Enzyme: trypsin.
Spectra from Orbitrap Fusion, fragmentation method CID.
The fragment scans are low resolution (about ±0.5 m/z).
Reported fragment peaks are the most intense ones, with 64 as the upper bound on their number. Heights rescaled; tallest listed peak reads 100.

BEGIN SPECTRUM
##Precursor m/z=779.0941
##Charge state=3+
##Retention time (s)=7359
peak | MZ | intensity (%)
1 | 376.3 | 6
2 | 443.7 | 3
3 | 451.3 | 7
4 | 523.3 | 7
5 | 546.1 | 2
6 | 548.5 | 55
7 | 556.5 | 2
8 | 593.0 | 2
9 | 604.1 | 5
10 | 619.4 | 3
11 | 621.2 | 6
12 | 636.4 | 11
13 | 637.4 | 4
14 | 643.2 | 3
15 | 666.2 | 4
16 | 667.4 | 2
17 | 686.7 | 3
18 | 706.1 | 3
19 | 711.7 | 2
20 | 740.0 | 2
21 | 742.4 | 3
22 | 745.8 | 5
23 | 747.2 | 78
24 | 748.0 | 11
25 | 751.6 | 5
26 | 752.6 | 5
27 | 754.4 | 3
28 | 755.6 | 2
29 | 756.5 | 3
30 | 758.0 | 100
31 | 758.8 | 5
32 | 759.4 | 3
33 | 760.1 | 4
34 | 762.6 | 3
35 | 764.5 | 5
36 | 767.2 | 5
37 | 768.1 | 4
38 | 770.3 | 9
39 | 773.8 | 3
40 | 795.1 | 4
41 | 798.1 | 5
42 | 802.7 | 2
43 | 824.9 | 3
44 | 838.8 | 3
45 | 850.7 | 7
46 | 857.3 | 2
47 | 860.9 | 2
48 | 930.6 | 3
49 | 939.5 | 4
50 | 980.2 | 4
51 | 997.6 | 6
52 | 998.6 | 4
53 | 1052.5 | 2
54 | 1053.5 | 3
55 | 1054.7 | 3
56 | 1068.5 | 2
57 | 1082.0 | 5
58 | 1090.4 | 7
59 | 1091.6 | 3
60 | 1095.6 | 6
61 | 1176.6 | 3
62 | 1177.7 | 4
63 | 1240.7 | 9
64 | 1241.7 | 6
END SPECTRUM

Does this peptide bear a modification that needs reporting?
Yes. On the peptide: a TMT 6/10/11-plex tag on the N-terminus, oxidation on M1 and a TMT 6/10/11-plex tag on K15.

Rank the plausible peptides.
{"(tmt)-M(ox)VFFVQNEPPHQIFK(tmt)": "confident"}

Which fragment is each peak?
[(376.3, "y1"), (523.3, "y2"), (636.4, "y3"), (764.5, "y4"), (1095.6, "y7"), (548.5, "y7(2+)"), (930.6, "y13(2+)"), (770.3, "b4"), (997.6, "b6"), (1240.7, "b8"), (619.4, "y3-NH3"), (637.4, "y3+i"), (1241.7, "b8+i")]

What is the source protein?
Dyslexia-associated protein KIAA0319-like protein (KIAA0319L, Q8IZA0), residues 841 to 855.

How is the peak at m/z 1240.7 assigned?
The identity of the m/z 1240.7 peak is b8: the first 8 residues (MVFFVQNE), charge 1+.

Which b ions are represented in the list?
b4, b6 and b8.